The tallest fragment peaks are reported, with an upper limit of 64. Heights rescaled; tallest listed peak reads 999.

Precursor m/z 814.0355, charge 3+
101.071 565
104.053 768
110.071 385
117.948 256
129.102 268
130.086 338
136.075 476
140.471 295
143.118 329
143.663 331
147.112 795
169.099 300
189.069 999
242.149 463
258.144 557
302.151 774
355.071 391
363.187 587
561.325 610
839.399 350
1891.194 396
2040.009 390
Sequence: MGLQEC(cam)VNHNVM(ox)TAYDVVSEK (very likely, 90%)
Modified residues: carbamidomethylation on C6 and oxidation on M12
Elemental formula: C101H162N28O36S3
Calculated monoisotopic mass: 2439.0869 Da
Precursor error: -0.9 ppm
Explained intensity: 75%
Backbone bonds with an ion: 6 of 20
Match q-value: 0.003
From protein: Peptidase M24 domain-containing protein (DASC09_042280, A0AAV5QPR5)
Protein positions: 293-313
Residues the ladder does not order: M1-G2, Q4-A14, Y15-D16, S19-E20
Identified fragments: y1 147.112 | y3 363.187 | y5 561.325 | y7 839.399 | b2 189.069 | b3 302.151 | y1-H2O 129.102 | y1-NH3 130.086 | y2-H2O 258.144 | LQ internal 242.149 | Imm-Q 101.071 | Imm-M 104.053 | Imm-H 110.071 | Imm-Y 136.075

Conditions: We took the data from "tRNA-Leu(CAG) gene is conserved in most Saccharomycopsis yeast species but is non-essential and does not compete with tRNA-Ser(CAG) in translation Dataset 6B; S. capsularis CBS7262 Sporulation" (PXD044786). Sample from Saccharomycopsis capsularis. Proteins were cut into peptides with trypsin. Acquired on Q Exactive. Peaks come from MaxQuant's processed lists, in which most multiply charged fragments are given as 1+.